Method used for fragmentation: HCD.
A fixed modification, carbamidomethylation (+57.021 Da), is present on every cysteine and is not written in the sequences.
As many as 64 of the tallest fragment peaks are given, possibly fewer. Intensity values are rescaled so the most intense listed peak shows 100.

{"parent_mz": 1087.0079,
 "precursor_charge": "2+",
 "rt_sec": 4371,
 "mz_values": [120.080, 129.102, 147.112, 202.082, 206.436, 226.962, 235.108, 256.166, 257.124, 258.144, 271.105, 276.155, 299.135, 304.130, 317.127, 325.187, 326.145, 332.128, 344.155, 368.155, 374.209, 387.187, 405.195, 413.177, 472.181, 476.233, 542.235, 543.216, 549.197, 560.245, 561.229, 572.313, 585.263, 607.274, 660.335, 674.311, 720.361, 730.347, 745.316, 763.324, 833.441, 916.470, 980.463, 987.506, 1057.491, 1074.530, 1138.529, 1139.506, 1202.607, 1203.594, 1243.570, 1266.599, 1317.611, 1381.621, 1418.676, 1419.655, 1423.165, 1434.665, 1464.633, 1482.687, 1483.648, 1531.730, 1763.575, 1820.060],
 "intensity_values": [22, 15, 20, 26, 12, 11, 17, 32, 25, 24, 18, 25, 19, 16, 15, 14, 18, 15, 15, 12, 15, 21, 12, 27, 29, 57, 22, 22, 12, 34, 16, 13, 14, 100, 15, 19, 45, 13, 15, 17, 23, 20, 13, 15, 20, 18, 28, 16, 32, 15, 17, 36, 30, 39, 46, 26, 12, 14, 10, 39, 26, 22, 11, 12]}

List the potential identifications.
AANSSFLTDGASAM[+15.9949]LIMAEEK
ID confidence: 0.99

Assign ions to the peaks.
y1 = 147.112, y2 = 276.155, y3 = 405.195, y4 = 476.233, y5 = 607.274, y6 = 720.361, y7 = 833.441, y8 = 980.463, y10 = 1138.529, y12 = 1266.599, y13 = 1381.621, y14 = 1482.687, b3 = 257.124, b4 = 344.155, y1-H2O = 129.102, y2-H2O = 258.144, y3-H2O = 387.187, y12-CH4SO = 1202.607, y14-CH4SO = 1418.676, b4-H2O = 326.145, b5-H2O = 413.177, b6-H2O = 560.245, b6-NH3 = 561.229, b7-NH3 = 674.311, int NS = 202.082, int SF = 235.108, int MAE = 332.128, int M[+15.9949]LI = 374.209, immonium F = 120.080